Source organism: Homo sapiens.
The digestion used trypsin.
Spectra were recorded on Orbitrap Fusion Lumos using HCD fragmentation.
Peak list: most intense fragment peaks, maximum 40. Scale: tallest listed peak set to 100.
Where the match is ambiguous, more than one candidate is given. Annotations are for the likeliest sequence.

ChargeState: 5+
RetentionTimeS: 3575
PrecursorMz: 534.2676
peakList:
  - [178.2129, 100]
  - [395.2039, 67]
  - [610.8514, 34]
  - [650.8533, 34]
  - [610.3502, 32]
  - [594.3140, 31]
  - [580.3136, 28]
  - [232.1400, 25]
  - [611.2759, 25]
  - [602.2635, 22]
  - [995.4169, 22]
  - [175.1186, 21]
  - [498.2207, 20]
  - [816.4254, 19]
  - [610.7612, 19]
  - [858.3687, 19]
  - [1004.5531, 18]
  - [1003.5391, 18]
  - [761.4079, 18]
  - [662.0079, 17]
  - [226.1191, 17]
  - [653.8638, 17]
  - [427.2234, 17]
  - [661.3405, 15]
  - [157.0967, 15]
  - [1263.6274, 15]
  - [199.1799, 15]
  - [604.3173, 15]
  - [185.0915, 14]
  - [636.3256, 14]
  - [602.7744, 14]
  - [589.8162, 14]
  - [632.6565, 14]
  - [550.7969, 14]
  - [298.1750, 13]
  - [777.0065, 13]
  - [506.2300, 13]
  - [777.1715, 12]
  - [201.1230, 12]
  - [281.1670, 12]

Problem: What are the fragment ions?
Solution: 157.0967 (a2); 175.1186 (y1); 185.0915 (b2); 232.1400 (y2); 298.1750 (b3); 395.2039 (y3); 427.2234 (b4); 498.2207 (y8++); 506.2300 (y4-NH3); 594.3140 (b10++); 602.2635 (y10-NH3++); 650.8533 (b11++); 661.3405 (b17+++); 858.3687 (y7); 995.4169 (y8)

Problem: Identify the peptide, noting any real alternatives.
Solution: SPLEK(gg)PHNGLLFPQHGDYQYGR [0.99]

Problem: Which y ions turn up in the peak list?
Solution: y1, y2, y3, y7 and y8.